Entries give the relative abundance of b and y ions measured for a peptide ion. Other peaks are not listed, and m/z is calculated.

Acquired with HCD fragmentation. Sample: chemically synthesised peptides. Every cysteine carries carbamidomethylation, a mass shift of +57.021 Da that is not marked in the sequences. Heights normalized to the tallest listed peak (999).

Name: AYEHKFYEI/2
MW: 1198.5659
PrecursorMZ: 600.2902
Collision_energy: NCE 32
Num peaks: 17
132.102 691 y1
235.108 999 b2
261.145 86 y2
364.150 74 b3
418.719 247 y6++
470.222 160 b7++
483.240 123 y7++
501.209 419 b4
534.743 222 b8++
564.772 185 y8++
629.304 641 b5
699.371 469 y5
776.373 654 b6
836.430 481 y6
939.436 444 b7
965.473 296 y7
1068.479 345 b8

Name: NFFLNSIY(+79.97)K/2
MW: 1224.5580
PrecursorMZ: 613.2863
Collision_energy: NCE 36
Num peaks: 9
147.113 70 y1
262.119 270 b2
390.142 999 y2
409.187 300 b3
503.227 220 y3
590.259 330 y4
704.302 320 y5
817.386 350 y6
964.454 340 y7

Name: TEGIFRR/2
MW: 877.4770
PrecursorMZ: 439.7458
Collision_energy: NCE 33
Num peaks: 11
175.119 999 y1
231.098 390 b2
288.119 240 b3
296.190 30 y4++
324.701 969 y5++
389.222 280 y6++
401.203 50 b4
478.288 140 y3
648.394 260 y5
704.373 110 b6
777.437 40 y6

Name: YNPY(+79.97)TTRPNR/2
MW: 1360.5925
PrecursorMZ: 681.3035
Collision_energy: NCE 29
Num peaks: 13
175.119 30 y1
278.114 100 b2
372.709 20 y6++
386.215 100 y3
542.750 999 y8++
599.772 180 y9++
618.196 10 b4
643.363 20 y5
744.411 40 y6
976.392 80 b7
987.441 40 y7
1084.494 270 y8
1187.488 20 b9

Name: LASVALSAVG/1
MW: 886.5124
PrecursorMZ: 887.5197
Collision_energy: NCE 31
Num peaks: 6
185.128 250 b2
272.160 370 b3
371.229 410 b4
442.266 999 b5
555.350 160 b6
713.419 90 b8

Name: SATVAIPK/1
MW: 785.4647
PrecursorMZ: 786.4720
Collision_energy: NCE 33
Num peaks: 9
147.113 135 y1
159.076 31 b2
244.166 958 y2
260.124 156 b3
357.250 135 y3
359.193 323 b4
428.287 73 y4
430.230 999 b5
543.314 104 b6

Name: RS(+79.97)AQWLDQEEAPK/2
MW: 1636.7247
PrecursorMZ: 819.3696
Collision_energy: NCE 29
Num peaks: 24
147.113 70 y1
244.166 999 y2
315.203 270 y3
324.107 90 b2
444.245 100 y4
469.200 10 b7++
523.202 80 b4
533.229 20 b8++
573.288 40 y5
597.751 60 b9++
662.272 30 b10++
701.346 150 y6
709.282 80 b5
816.373 100 y7
822.366 140 b6
929.457 40 y8
937.393 160 b7
1065.451 40 b8
1115.537 50 y9
1194.494 50 b9
1243.595 20 y10
1314.632 70 y11
1323.536 80 b10
1394.574 140 b11

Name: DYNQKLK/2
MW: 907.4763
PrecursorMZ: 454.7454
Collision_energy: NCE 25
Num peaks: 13
147.113 370 y1
260.197 140 y2
279.098 230 b2
315.700 130 y5++
388.292 120 y3
393.140 50 b3
397.232 739 y6++
516.350 180 y4
521.199 80 b4
630.393 999 y5
649.294 50 b5
762.378 200 b6
793.457 30 y6

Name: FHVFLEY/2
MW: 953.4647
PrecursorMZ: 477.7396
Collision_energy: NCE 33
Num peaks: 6
182.081 999 y1
285.135 699 b2
384.203 789 b3
531.271 390 b4
644.355 230 b5
773.398 100 b6

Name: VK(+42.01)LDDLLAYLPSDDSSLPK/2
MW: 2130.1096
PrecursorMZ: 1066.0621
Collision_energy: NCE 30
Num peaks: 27
147.113 20 y1
244.166 190 y2
270.181 430 b2
357.250 40 y3
383.265 140 b3
444.282 40 y4
498.292 90 b4
531.314 110 y5
613.319 150 b5
642.366 10 b11++
646.341 90 y6
726.403 160 b6
761.368 30 y7
839.487 80 b7
848.400 30 y8
910.524 90 b8
945.452 999 y9
1058.536 410 y10
1073.588 70 b9
1186.672 20 b10
1221.600 390 y11
1292.637 390 y12
1405.721 180 y13
1518.805 30 y14
1633.832 20 y15
1748.859 30 y16
1861.943 20 y17

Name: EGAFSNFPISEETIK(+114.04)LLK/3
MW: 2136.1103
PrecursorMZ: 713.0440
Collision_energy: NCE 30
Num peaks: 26
147.113 210 y1
187.071 160 b2
187.144 30 y3++
258.108 170 b3
260.197 160 y2
364.755 20 y5++
373.281 130 y3
405.177 20 b4
587.838 80 y9++
606.252 60 b6
615.419 270 y4
644.380 20 y10++
692.906 999 y11++
728.503 130 y5
753.320 150 b7
766.440 370 y12++
823.462 40 y13++
829.551 250 y6
850.373 30 b8
866.978 120 y14++
940.512 60 y15++
958.593 270 y7
1087.636 180 y8
1174.668 539 y9
1287.752 100 y10
1384.805 280 y11

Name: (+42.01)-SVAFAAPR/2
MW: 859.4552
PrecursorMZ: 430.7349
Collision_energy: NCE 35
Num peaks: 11
175.119 230 y1
229.118 310 b2
272.172 160 y2
281.161 30 y5++
300.155 330 b3
343.209 280 y3
414.246 789 y4
447.224 30 b4
561.314 999 y5
632.352 659 y6
731.420 30 y7

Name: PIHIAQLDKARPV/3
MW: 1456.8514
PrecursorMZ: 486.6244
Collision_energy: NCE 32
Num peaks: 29
118.086 20 y1
211.144 140 b2
215.139 100 y2
266.666 20 b5++
285.690 90 y5++
330.695 100 b6++
343.203 70 y6++
348.203 200 b3
371.240 60 y3
399.745 50 y7++
442.277 350 y4
444.751 20 b8++
461.287 60 b4
463.775 60 y8++
499.293 280 y9++
508.798 10 b9++
532.324 90 b5
555.835 420 y10++
570.372 320 y5
624.365 999 y11++
660.383 100 b6
680.907 150 y12++
685.399 310 y6
773.467 10 b7
798.483 160 y7
888.494 20 b8
926.542 80 y8
997.579 380 y9
1110.663 80 y10